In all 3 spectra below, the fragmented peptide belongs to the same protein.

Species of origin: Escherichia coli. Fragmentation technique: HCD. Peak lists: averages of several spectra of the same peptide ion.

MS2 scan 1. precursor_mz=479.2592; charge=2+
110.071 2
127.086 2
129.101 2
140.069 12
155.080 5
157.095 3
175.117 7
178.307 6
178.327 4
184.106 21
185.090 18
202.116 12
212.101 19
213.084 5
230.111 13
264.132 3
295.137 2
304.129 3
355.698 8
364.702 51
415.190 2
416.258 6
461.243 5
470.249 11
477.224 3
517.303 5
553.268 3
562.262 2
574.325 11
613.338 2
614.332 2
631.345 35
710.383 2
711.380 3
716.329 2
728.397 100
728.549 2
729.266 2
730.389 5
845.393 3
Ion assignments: 175.117 y1 | 416.258 y4 | 517.303 y5 | 574.325 y6 | 631.345 y7 | 728.397 y8 | 364.702 y8 2+ | 230.111 b2 | 613.338 y7-H2O | 710.383 y8-H2O | 355.698 y8-H2O 2+ | 212.101 b2-H2O | 213.084 b2-NH3 | 202.116 a2 | 470.249 prec-H2O 2+ | 127.086 int. PG-CO | 155.080 int. PG | 614.332 y7-H2O 13C
Proposed sequence: QTPGGTGALR, almost certain

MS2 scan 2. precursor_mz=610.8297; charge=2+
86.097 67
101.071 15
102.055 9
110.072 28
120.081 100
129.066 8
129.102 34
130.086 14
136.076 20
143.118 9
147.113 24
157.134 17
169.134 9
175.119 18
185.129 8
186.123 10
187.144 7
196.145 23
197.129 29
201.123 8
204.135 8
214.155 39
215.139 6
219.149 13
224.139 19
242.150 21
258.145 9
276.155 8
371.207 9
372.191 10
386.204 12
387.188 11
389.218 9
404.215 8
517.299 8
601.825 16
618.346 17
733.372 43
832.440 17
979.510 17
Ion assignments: 147.113 y1 | 276.155 y2 | 404.215 y3 | 517.299 y4 | 618.346 y5 | 733.372 y6 | 832.440 y7 | 979.510 y8 | 242.150 b2 | 389.218 b3 | 129.102 y1-H2O | 130.086 y1-NH3 | 258.145 y2-H2O | 386.204 y3-H2O | 387.188 y3-NH3 | 224.139 b2-H2O | 371.207 b3-H2O | 372.191 b3-NH3 | 101.071 a1 | 214.155 a2 | 601.825 prec-H2O 2+ | 187.144 int. TL-CO | 197.129 int. TL-H2O | 215.139 int. TL | 86.097 immonium L/I | 102.055 immonium E | 120.081 immonium F
Proposed sequence: QLFVN(deam)TLQEK, almost certain

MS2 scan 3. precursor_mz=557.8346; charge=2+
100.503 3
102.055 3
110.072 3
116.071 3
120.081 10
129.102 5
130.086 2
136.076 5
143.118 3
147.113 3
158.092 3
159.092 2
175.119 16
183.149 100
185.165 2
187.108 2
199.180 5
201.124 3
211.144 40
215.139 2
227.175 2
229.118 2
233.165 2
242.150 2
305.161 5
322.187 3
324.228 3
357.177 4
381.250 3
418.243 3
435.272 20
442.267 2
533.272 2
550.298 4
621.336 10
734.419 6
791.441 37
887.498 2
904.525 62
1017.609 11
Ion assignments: 175.119 y1 | 322.187 y2 | 435.272 y3 | 550.298 y4 | 621.336 y5 | 734.419 y6 | 791.441 y7 | 904.525 y8 | 1017.609 y9 | 211.144 b2 | 324.228 b3 | 381.250 b4 | 158.092 y1-NH3 | 305.161 y2-NH3 | 418.243 y3-NH3 | 533.272 y4-NH3 | 887.498 y8-NH3 | 183.149 a2 | 199.180 int. IL-CO | 201.124 int. DL-CO | 227.175 int. IL | 229.118 int. DL | 242.150 int. GLA | 357.177 int. GLAD | 120.081 immonium F
Proposed sequence: PILGLADLFR, almost certain

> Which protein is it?
Aspartate aminotransferase (aspC, P00509).

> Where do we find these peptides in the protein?
PILGLADLFR (12-21), QTPGGTGALR (99-108), QLFVNTLQEK (323-332).

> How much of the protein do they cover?
30 of 396 residues, which is 8%.